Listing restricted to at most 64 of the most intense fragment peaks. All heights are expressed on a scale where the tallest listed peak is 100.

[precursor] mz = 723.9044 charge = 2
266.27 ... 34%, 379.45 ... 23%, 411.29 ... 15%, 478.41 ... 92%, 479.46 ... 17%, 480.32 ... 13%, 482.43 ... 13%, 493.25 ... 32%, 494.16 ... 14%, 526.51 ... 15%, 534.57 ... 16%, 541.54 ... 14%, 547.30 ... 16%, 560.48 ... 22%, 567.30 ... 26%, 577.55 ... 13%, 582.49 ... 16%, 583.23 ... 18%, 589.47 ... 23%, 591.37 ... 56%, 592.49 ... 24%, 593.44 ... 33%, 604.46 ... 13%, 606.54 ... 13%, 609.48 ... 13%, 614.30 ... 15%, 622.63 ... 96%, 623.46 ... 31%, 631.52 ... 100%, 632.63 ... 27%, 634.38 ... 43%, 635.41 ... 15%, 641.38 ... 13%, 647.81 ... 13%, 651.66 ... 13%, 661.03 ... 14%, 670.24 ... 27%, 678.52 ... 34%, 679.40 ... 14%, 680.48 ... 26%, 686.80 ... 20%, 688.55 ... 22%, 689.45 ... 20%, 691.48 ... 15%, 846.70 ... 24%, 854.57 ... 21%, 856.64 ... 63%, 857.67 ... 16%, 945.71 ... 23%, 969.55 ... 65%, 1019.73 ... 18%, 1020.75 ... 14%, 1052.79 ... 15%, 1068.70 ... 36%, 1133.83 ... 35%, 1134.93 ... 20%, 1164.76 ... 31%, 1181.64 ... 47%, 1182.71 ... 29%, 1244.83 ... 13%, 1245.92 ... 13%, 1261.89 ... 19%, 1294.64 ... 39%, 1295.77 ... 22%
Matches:
* GQQNYK[+6.0201]EDVLIK[+6.0201] - 0.99
Chemical formula: C51[13C]12H103N17O21
Calculated mass: 1445.7917 Da
Precursor error: +1.8 ppm
Explained intensity: 49%
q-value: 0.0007
Organism: Saccharomyces cerevisiae
Residues whose order the peaks leave open: G1-Q2, K6-E7
Peak identities:
266.27 ... 34% y2, 379.45 ... 23% y3, 411.29 ... 15% b4-NH3, 478.41 ... 92% y4, 479.46 ... 17% y4 isotope, 480.32 ... 13% n/a, 482.43 ... 13% n/a, 493.25 ... 32% n/a, 494.16 ... 14% n/a, 526.51 ... 15% n/a, 534.57 ... 16% n/a, 541.54 ... 14% n/a, 547.30 ... 16% n/a, 560.48 ... 22% n/a, 567.30 ... 26% n/a, 577.55 ... 13% n/a, 582.49 ... 16% n/a, 583.23 ... 18% n/a, 589.47 ... 23% n/a, 591.37 ... 56% b5, 592.49 ... 24% b5 isotope, 593.44 ... 33% y5, 604.46 ... 13% n/a, 606.54 ... 13% n/a, 609.48 ... 13% n/a, 614.30 ... 15% n/a, 622.63 ... 96% n/a, 623.46 ... 31% n/a, 631.52 ... 100% y10^2, 632.63 ... 27% n/a, 634.38 ... 43% n/a, 635.41 ... 15% n/a, 641.38 ... 13% n/a, 647.81 ... 13% n/a, 651.66 ... 13% n/a, 661.03 ... 14% n/a, 670.24 ... 27% n/a, 678.52 ... 34% n/a, 679.40 ... 14% n/a, 680.48 ... 26% n/a, 686.80 ... 20% n/a, 688.55 ... 22% n/a, 689.45 ... 20% n/a, 691.48 ... 15% n/a, 846.70 ... 24% n/a, 854.57 ... 21% b7, 856.64 ... 63% y7, 857.67 ... 16% y7 isotope, 945.71 ... 23% n/a, 969.55 ... 65% b8, 1019.73 ... 18% y8, 1020.75 ... 14% y8 isotope, 1052.79 ... 15% n/a, 1068.70 ... 36% b9, 1133.83 ... 35% y9, 1134.93 ... 20% y9 isotope, 1164.76 ... 31% n/a, 1181.64 ... 47% b10, 1182.71 ... 29% b10 isotope, 1244.83 ... 13% n/a, 1245.92 ... 13% n/a, 1261.89 ... 19% y10, 1294.64 ... 39% b11, 1295.77 ... 22% b11 isotope

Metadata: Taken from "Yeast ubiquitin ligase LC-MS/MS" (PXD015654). Organism of origin: Saccharomyces cerevisiae. Sample details: material: cells; medium: synthetic complete medium (SILAC light/heavy); time: early logarithmic phase. Proteins were proteolysed with trypsin. The instrument was LTQ Orbitrap Velos, and the fragmentation method was CID. Fragments were measured at unit resolution, so match them within 0.5 m/z.